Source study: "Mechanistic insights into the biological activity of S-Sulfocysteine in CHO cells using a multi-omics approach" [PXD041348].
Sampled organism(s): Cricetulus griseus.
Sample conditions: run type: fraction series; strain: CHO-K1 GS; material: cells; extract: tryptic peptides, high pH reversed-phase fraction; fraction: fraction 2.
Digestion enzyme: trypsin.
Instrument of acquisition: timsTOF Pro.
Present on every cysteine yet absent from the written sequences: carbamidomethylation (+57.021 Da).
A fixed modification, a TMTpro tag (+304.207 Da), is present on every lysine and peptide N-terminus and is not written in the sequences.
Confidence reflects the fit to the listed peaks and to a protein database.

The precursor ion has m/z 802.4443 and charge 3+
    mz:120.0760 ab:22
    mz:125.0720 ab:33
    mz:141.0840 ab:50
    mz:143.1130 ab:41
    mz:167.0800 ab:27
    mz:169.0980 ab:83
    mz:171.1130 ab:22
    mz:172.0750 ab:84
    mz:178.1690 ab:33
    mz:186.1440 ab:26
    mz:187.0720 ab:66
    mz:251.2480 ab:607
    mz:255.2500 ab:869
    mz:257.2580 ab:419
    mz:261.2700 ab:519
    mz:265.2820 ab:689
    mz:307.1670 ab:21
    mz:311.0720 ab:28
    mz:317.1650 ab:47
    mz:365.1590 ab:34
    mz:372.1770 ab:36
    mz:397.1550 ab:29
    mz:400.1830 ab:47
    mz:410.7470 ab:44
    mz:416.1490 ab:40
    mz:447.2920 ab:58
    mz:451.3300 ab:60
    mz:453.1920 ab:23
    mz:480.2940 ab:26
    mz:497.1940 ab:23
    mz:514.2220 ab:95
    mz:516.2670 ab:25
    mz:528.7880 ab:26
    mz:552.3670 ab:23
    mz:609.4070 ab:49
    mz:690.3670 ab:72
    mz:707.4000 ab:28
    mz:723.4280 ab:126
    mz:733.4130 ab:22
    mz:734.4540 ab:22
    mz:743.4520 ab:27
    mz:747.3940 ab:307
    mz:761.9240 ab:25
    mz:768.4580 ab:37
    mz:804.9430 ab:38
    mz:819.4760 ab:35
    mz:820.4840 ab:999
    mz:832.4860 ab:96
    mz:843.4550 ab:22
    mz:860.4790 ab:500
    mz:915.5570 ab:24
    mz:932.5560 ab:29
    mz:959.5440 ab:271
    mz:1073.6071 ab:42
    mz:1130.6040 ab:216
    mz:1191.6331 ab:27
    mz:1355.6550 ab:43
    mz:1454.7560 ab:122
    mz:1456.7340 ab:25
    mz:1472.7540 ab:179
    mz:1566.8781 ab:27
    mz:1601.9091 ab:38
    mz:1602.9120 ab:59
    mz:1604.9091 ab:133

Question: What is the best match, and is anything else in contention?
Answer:
#1 AAENGLVNGENVIPNGTK	99%

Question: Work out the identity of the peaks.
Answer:
ion	m/z
y2	552.3670
y4	723.4280
y5	820.4840
y5 2+	410.7470
b2	447.2920
b4	690.3670
b5	747.3940
b6	860.4790
b7	959.5440
b8	1073.6071
b9	1130.6040
b12	1472.7540
y6-H2O	915.5570
b6-NH3	843.4550
b12-H2O	1454.7560
a6	832.4860
int. VNGE	400.1830

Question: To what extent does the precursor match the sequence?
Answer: Against the calculated m/z of 802.4475, the error is -4.0 ppm.